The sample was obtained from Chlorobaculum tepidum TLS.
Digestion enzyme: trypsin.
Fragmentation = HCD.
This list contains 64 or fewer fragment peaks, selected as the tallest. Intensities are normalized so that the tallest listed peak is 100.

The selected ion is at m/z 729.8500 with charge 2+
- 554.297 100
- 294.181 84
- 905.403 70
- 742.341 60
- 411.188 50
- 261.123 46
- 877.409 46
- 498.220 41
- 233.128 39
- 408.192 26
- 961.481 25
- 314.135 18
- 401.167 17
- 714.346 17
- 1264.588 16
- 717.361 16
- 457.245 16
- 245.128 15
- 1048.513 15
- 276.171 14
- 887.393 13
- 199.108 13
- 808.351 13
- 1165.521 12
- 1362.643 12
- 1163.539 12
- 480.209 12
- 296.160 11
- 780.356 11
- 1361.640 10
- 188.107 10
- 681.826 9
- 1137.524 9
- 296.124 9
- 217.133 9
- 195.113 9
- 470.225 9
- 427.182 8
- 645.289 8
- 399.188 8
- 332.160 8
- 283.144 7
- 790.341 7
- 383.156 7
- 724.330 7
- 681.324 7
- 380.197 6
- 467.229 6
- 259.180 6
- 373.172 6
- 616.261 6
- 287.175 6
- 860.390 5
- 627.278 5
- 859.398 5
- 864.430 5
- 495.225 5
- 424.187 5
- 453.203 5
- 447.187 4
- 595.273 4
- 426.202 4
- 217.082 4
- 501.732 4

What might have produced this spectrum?
PPTDSPFYPYFK (near certain)

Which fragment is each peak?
{"195.113": "b2", "199.108": "PT internal", "217.082": "TD internal", "217.133": "PF-28 internal", "233.128": "YP-28 internal", "245.128": "PF internal", "261.123": "YP internal", "276.171": "y2-18", "294.181": "y2", "296.124": "PTD-18 internal", "296.160": "b3", "314.135": "PTD internal", "332.160": "SPF internal", "401.167": "PTDS internal", "408.192": "PFY internal", "411.188": "b4", "424.187": "YPY internal", "447.187": "DSPF internal", "457.245": "y3", "470.225": "a5", "480.209": "b5-18", "495.225": "SPFY internal", "498.220": "b5", "554.297": "y4", "595.273": "b6", "645.289": "PTDSPF internal", "681.324": "y11^2", "681.826": "y11^2 isotope", "714.346": "a7", "717.361": "y5", "724.330": "b7-18", "742.341": "b7", "864.430": "y6", "877.409": "a8", "887.393": "b8-18", "905.403": "b8", "961.481": "y7", "1048.513": "y8", "1137.524": "a10", "1163.539": "y9", "1165.521": "b10", "1264.588": "y10", "1361.640": "y11", "1362.643": "y11 isotope"}